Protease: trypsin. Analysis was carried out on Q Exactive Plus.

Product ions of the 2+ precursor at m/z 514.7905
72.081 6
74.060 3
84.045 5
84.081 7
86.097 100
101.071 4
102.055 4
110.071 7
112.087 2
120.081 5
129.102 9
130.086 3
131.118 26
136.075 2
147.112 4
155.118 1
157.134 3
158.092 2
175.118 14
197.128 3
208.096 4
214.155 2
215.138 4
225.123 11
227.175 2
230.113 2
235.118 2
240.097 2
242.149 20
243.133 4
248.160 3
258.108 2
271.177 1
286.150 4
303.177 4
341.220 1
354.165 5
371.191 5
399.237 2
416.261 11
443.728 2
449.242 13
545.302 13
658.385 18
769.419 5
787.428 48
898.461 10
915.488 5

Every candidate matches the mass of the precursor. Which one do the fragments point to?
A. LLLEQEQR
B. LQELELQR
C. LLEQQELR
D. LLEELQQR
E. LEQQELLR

B fits best. Match counts for b and y ions: 4 for A, 9 for B, 4 for C, 4 for D and 5 for E.

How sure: firm, 99%
Peak identities: {"84.045": "Imm-E-H2O", "86.097": "Imm-L/I", "101.071": "Imm-Q", "102.055": "Imm-E", "112.087": "Imm-R-NH3", "158.092": "y1-NH3", "175.118": "y1", "214.155": "a2", "215.138": "int. EL-CO", "225.123": "b2-NH3", "230.113": "int. QE-CO", "240.097": "int. QE-H2O", "242.149": "b2", "243.133": "int. EL", "258.108": "int. QE", "286.150": "y2-NH3", "303.177": "y2", "354.165": "b3-NH3", "371.191": "b3", "399.237": "y3-NH3", "416.261": "y3", "449.242": "y7-H2O++", "545.302": "y4", "658.385": "y5", "769.419": "y6-H2O", "787.428": "y6", "898.461": "y7-NH3", "915.488": "y7"}